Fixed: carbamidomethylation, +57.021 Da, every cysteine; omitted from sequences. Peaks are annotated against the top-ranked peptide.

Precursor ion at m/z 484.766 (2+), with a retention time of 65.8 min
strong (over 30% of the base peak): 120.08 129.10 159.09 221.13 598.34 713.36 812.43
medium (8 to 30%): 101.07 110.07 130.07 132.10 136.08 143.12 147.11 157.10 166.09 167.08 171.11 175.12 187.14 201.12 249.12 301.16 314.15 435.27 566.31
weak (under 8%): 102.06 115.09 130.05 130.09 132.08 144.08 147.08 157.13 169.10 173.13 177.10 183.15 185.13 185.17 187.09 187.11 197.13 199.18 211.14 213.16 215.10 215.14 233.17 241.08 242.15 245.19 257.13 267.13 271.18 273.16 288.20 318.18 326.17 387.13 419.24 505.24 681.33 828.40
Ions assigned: y1+ +R (175.12), y2+ +L (288.20), y3+ +F (435.27), y4+ +Y (598.34), y5+ +D (713.36), y6+ +V (812.43), b2+ +GV (157.10), b6+ (681.33), y2-NH3+ (271.18), a2+ (129.10), VD-CO internal (187.11), VD internal (215.10), Imm-F (120.08), Imm-Y (136.08)
Best hit: GVVDYFLR
Certainty: 0.99
Modified residues: none | Calculated monoisotopic mass: 967.5127 Da | Intensity explained: 49% | Backbone bonds with an ion: 6 of 7 | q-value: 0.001 | Protein: CTP synthase 1 (CTPS1, P17812) | Residues: 261-268 | Specificity: one end was not made by the enzyme

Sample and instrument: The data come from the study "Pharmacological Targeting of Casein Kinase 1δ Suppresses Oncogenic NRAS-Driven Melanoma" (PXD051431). Organism(s): Homo sapiens. Experimental condition: strain: SK-MEL-103; material: cells; treatment: bait: FLAG-S-NRAS Q61R; extract: tandem affinity purification (anti-FLAG then S-protein). The digest was prepared with trypsin. The fragmentation method was HCD, and the measurements were made on Q Exactive.